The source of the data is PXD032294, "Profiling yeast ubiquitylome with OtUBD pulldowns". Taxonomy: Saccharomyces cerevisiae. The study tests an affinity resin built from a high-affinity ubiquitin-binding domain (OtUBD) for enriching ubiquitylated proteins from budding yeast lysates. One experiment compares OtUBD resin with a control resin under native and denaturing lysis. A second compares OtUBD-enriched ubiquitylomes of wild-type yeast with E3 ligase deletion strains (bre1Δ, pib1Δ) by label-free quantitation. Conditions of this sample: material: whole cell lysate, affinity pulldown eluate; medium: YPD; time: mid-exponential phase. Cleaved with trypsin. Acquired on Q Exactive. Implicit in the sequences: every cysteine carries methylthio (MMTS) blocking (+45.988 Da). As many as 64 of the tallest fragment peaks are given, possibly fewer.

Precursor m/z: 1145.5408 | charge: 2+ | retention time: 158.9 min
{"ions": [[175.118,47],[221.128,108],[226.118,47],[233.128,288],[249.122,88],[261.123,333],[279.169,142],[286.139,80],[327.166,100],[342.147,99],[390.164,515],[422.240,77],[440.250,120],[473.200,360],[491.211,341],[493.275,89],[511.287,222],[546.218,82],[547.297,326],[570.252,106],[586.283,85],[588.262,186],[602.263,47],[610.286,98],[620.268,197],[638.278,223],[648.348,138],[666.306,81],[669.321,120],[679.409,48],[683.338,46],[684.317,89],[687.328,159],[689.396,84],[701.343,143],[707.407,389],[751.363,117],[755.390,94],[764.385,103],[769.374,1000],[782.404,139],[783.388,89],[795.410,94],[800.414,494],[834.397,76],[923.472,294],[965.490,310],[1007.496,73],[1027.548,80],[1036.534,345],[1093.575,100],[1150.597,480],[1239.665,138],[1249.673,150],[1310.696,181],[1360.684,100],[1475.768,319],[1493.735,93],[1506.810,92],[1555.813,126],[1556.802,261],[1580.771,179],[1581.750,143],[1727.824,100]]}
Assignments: 175.118 y1, 286.139 b3, 546.218 b5-NH3, 547.297 y4, 648.348 y5, 795.410 y6, 923.472 y8, 1093.575 y10, 1150.597 y11, 1249.673 y12, 1493.735 y14, 1580.771 y15, 1727.824 y16
Peptide candidates:
1. GLDYNFSDEVGGLGAFTPFQR	0.99
Elemental formula: C104H148N26O33 | Monoisotopic mass: 2289.0702 Da | Error: -1.4 ppm | Explained intensity: 19% | Backbone bonds with an ion: 12 of 20 | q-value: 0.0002 | Protein match: Nucleoporin NUP157 (NUP157, P40064) | Position in protein: 120-140 | Organism: Saccharomyces cerevisiae